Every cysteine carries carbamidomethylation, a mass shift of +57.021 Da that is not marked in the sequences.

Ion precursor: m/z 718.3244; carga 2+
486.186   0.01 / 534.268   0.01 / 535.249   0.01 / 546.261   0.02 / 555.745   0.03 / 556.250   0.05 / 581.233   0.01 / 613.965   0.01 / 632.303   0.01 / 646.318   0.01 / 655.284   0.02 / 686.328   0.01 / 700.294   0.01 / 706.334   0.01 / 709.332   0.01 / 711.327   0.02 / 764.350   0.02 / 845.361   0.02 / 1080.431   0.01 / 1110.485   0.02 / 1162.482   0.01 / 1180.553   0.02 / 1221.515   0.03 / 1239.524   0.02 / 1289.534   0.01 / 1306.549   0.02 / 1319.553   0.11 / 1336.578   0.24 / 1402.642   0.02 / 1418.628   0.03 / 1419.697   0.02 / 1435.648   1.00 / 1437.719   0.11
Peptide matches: unassigned
Observed mass: 1434.634 Da

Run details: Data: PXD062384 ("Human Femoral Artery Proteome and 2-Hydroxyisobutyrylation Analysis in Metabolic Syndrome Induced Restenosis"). Species: Homo sapiens. The protease used was trypsin. For these measurements the instrument was timsTOF Pro. Note that fragments of known charge are reported as if singly charged.